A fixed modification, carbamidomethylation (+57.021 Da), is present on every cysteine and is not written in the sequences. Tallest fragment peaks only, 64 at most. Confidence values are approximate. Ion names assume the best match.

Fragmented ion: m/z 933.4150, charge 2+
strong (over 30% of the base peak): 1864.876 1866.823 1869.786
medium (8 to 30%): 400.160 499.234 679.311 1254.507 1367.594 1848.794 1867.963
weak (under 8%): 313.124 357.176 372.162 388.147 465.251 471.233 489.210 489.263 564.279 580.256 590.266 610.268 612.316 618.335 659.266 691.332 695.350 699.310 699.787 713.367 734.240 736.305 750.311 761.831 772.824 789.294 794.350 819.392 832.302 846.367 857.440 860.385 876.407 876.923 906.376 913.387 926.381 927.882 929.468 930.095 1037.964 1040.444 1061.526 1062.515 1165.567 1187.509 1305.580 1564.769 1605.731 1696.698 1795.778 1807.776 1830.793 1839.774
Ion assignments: y_4 at 564.28, y_5 +N(+0.98) at 679.31, y_10 at 1254.51, y_11 +I at 1367.59, b_3 +FDH at 400.16, b_4 +V at 499.23, b_5 +I at 612.32, b_6 +T at 713.37, b_10 at 1187.51, b_14^2 at 846.37, b_6-18 at 695.35, a_3 at 372.16, a_4 at 471.23
Peptide call: FDHVITNMNN(+0.98)N(+0.98)YEPR (0.40); FDHVITNMN(+0.98)NN(+0.98)YEPR (0.05); FDHVITN(+0.98)MNNN(+0.98)YEPR (0.05); none of these (0.50)
Neutral mass: 1864.815 Da

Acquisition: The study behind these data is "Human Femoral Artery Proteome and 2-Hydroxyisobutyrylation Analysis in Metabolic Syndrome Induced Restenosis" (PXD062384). Source species: Homo sapiens. Protease used: trypsin. Instrument: timsTOF Pro. Multiply charged fragments may be listed at their singly charged m/z, since the data were charge-deconvoluted.